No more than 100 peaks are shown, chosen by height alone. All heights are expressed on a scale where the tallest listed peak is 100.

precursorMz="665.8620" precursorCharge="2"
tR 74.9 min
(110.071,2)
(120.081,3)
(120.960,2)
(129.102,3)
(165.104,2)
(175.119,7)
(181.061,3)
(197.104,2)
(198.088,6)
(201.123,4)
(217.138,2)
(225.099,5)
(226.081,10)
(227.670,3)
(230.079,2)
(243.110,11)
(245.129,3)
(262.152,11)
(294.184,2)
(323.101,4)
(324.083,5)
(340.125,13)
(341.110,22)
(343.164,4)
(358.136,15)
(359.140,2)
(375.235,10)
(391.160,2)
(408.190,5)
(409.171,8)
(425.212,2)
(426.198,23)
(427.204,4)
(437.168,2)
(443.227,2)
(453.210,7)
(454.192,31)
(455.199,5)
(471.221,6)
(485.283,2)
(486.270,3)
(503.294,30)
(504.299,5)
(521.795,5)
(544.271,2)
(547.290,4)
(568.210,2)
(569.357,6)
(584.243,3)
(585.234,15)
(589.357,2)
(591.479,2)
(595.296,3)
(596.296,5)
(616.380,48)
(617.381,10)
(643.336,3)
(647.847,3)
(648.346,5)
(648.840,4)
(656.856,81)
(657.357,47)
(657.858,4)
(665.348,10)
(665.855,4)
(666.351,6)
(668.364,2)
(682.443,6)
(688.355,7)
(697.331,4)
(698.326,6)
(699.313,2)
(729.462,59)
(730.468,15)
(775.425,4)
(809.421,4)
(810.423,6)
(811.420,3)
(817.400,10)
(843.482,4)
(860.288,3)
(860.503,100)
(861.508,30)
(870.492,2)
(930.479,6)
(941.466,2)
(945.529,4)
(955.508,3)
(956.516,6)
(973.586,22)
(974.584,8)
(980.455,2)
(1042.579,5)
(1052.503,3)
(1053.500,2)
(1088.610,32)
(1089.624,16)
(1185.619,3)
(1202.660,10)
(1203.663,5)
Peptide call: QNDIMLLQLSR
Conf.: 99%
Modified residues: none
Calculated monoisotopic mass: 1329.7075 Da
Explained intensity: 75%
Cleavages seen: 10 of 10
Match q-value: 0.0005
Source protein: Cathepsin G (CTSG, P08311)
Position in protein: 106-116
Neutral mass: 1329.709 Da
Peptide ends: one end was not made by the enzyme
Matched peaks:
ion	m/z
y7	860.503
p-H2O++	656.856
y6	729.462
y5	616.380
p-H2O++ isotope	657.357
y9	1088.610
b4-NH3	454.192
y4	503.294
y7 isotope	861.508
b3-NH3	341.110
y8	973.586
b5-NH3	585.234
y6 isotope	730.468
b3	358.136
b3-H2O	340.125
b2	243.110
y2	262.152
y3	375.235
y5 isotope	617.381
b2-NH3	226.081
y10	1202.660
y8 isotope	974.584
y1	175.119
b4-H2O	453.210
b4	471.221
b7-H2O	810.423
b6-NH3	698.326
b2-H2O	225.099
b4-NH3 isotope	455.199
y10 isotope	1203.663
y4 isotope	504.299
p-H2O++ 2nd isotope	657.858
y7-NH3	843.482
b6-H2O	697.331
internal LS	201.123
internal NDI	343.164
y4-NH3	486.270
y10-NH3	1185.619
y2-NH3	245.129
b7-H2O isotope	811.420
a4	443.227
b3 isotope	359.140
y4-H2O	485.283
internal ND	230.079

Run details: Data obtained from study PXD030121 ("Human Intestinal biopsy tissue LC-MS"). The analysed material came from Homo sapiens. Experimental condition: material: colon biopsy tissue; clinical group: severe ulcerative colitis; treatment: none (no infliximab history). Digestion enzyme: trypsin. Measured on Orbitrap Exploris 480 (HCD).